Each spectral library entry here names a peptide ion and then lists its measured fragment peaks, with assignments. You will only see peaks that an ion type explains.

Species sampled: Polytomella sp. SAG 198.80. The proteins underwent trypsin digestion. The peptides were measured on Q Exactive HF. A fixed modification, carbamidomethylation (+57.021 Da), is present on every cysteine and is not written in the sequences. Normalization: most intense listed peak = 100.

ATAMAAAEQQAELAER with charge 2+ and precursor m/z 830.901
155.081	1	b2-H2O
175.119	2	y1
226.119	6	b3-H2O
244.130	3	b3
274.122	2	int(AMA)
329.145	1	int(AEQ)
357.159	2	b4-H2O
375.204	1	y3
428.197	4	b5-H2O
446.206	2	b5
488.284	5	y4
499.237	3	b6-H2O
517.244	2	b6
570.267	2	b7-H2O
617.325	3	y5
688.361	12	y6
816.420	16	y7
926.459	13	y8-H2O
944.476	25	y8
1055.501	16	y9-H2O
1073.523	47	y9
1144.555	92	y10
1215.596	100	y11
1286.631	82	y12
Match probability: 99%

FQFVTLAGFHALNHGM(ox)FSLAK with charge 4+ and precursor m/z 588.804
110.071	8	imm. H
120.081	75	imm. F
129.102	10	y1-H2O
130.086	6	y1-NH3
147.113	8	y1
201.123	8	y2-NH3
259.106	18	b2-NH3
276.134	33	b2
330.180	15	int(FVT-H2O)
331.234	5	y3
342.156	8	int(GFH)
348.191	11	int(FVT)
385.196	7	y7²⁺
413.192	13	int(AGFH)
419.227	10	int(FSLA)
423.201	8	b3
447.893	5	y12³⁺
453.727	4	y8²⁺
539.603	20	y15³⁺
602.801	28	y11²⁺
639.335	29	y12-CH4SO²⁺
671.344	19	y12²⁺
769.390	34	y7
773.382	29	y14²⁺
808.898	88	y15²⁺
842.448	31	y8-CH4SO
906.449	38	y8
1140.610	100	y11-CH4SO
Match probability: 99%